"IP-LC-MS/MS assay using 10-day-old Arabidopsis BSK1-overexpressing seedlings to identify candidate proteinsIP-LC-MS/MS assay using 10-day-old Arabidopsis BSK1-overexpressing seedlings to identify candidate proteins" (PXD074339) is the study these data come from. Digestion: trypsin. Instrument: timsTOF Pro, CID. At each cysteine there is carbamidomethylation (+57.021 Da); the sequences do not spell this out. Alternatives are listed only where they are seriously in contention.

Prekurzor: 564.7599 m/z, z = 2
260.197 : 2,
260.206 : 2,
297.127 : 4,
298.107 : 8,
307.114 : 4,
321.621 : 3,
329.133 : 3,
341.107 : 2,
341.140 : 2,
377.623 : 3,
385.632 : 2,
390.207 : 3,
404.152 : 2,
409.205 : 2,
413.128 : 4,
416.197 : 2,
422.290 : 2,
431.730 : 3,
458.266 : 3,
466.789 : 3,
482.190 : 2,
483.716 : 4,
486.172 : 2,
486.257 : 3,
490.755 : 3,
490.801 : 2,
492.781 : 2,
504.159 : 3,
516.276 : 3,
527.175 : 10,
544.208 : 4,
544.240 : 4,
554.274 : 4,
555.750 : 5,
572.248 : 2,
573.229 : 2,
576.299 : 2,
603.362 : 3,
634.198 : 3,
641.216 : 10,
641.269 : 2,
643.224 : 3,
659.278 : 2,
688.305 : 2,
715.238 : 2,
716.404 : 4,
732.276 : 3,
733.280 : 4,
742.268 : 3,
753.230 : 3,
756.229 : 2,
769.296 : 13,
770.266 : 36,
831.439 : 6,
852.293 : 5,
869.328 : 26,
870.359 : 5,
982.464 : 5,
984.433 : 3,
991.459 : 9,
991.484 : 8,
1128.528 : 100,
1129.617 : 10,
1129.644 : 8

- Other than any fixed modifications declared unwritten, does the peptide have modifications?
  No modifications to list.

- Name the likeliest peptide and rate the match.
  HCDNNEVLK, probability 0.99

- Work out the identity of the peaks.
  260.197: y2 | 385.632: b6 2+ | 413.128: b3 | 527.175: b4 | 555.750: precursor-H2O 2+ | 641.216: b5 | 716.404: y6 | 742.268: a6 | 753.230: b6-NH3 | 770.266: b6 | 831.439: y7 | 852.293: b7-NH3 | 869.328: b7 | 991.459: y8 | 1128.528: precursor